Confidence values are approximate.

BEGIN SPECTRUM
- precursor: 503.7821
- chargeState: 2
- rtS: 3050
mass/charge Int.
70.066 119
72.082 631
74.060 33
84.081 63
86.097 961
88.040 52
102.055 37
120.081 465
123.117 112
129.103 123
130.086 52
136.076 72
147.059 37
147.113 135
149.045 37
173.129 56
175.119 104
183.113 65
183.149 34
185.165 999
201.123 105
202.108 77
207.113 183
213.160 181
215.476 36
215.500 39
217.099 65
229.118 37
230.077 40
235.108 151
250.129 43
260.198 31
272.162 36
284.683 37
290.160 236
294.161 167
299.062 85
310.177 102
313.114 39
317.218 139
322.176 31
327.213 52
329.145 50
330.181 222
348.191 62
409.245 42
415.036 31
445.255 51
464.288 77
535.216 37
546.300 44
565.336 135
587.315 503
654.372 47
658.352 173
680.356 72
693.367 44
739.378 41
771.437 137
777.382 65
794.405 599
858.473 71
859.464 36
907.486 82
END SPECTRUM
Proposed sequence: VINDTFGLK
ID confidence: 0.99
Modified residues: none; Elemental formula: C46H75N11O14; Error: +0.1 ppm; Explained intensity: 58%; Bond coverage: 8 of 8; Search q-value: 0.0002; Observed mass: 1005.550 Da; Order not fixed by the main ion series: none
Peak annotations: 185.165 a2; 86.097 immonium L/I; 72.082 immonium V; 794.405 y7; 120.081 immonium F; 213.160 b2; 317.218 y3; 147.113 y1; 565.336 y5; 129.103 y1-H2O; 310.177 b3-NH3; 907.486 y8; 464.288 y4; 680.356 y6; 777.382 y7-NH3; 84.081 immonium K-NH3; 130.086 y1-NH3; 88.040 immonium D; 230.077 internal-ND; 74.060 immonium T; 260.198 y2
Another precursor seems to contribute: RAVPFTM[Oxidation]FTGGVGR (3+, m/z 504.60): 175.119 y1; 327.213 b3; 445.255 y5; 546.300 y6; 693.367 y7

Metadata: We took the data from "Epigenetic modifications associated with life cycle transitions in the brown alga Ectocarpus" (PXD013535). Sample origin: Ectocarpus siliculosus. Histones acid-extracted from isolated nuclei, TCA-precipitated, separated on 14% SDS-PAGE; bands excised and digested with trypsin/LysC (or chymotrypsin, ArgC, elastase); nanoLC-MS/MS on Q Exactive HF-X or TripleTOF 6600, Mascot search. Experimental condition: strain: Ec32; material: histones from isolated nuclei; extract: acid-extracted histones, SDS-PAGE gel band, protease digest. The peptides result from digestion with trypsin. Which instrument and fragmentation? Q Exactive HF-X and HCD.